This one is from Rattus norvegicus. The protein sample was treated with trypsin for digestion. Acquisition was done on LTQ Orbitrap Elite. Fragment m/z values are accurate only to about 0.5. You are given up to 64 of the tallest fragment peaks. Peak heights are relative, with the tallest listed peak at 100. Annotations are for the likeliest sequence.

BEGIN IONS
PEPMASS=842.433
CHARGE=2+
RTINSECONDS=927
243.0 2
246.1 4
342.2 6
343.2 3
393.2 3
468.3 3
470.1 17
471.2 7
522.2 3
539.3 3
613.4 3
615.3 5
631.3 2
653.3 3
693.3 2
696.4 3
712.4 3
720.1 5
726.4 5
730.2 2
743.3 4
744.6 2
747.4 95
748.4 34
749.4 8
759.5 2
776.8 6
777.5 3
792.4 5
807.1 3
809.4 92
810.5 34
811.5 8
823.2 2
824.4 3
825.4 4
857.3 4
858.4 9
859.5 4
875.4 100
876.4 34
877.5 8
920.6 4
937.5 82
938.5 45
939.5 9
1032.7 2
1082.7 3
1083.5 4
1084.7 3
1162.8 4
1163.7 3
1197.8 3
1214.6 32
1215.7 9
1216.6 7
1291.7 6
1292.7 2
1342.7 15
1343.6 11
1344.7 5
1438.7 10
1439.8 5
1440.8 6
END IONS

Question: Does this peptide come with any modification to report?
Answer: No modifications to list.

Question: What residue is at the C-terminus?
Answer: Asparagine (N).

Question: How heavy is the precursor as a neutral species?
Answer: With 1.00728 as the proton mass, (m/z − 1.00728) × 2 = 1682.851 Da.

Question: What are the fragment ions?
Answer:
246.1 → y2 +LN
393.2 → y3 +F
522.2 → y4 +E
747.4 → y6 +PQ
875.4 → y7 +Q
1214.6 → y10 +PEI
1342.7 → y11 +Q
342.2 → b3 +ELV
470.1 → b4 +Q
696.4 → b6 +PE
809.4 → b7 +I
937.5 → b8 +Q
1291.7 → b11 +PQE
1438.7 → b12 +F
857.3 → y7-H2O
858.4 → y7-NH3
792.4 → b7-NH3
920.6 → b8-NH3
539.3 → a5
471.2 → b4 iso1
748.4 → y6 iso1
810.5 → b7 iso1
859.5 → y7-NH3 iso1
876.4 → y7 iso1
938.5 → b8 iso1
1215.7 → y10 iso1
1292.7 → b11 iso1
1343.6 → y11 iso1
1439.8 → b12 iso1

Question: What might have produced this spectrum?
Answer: ELVQPEIQPQEFLN
Probability correct: 0.99